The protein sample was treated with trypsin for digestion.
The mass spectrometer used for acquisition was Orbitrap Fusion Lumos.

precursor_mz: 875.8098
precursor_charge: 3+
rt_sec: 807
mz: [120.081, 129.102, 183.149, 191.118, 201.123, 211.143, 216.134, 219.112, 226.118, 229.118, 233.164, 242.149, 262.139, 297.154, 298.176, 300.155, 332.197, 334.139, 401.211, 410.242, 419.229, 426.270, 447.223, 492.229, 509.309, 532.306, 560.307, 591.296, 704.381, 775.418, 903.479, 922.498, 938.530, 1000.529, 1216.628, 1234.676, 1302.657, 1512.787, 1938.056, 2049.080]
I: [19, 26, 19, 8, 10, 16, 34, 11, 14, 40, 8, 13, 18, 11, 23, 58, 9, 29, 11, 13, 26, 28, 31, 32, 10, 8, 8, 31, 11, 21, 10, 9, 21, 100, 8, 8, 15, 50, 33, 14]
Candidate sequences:
1) LDAFLQPLSKPLSSQPQAIVTEDK (99%)
Mods: none | Formula: C118H193N29O38 | Calculated mass: 2624.4061 Da | Precursor error: +0.5 ppm | Matched intensity: 92% | Bond coverage: 14 of 23 | Precursor neutral mass: 2624.408 Da | Stretches of unproven order: L1-D2, P7-K10, P11-L12, S13-Q15, T21-E22, D23-K24
Assignments: {"120.081": "imm F", "129.102": "y1-H2O+", "183.149": "PL-CO internal", "191.118": "AF-CO internal", "201.123": "a2+", "211.143": "PL internal", "216.134": "SK internal", "219.112": "AF internal", "226.118": "QP internal", "229.118": "b2+", "242.149": "LQ internal", "262.139": "y2+", "297.154": "PQA internal", "298.176": "PLS internal", "300.155": "b3+", "332.197": "AFL internal", "334.139": "DAF internal", "410.242": "PQAI internal", "419.229": "a4+", "426.270": "PLSK internal", "447.223": "b4+", "492.229": "y4+", "509.309": "PQAIV internal", "560.307": "b5+", "591.296": "y5+", "704.381": "y6+", "775.418": "y7+", "903.479": "y8+", "1000.529": "y9+", "1302.657": "y12+", "1512.787": "y14+", "1938.056": "y18+", "2049.080": "y19-NH3+"}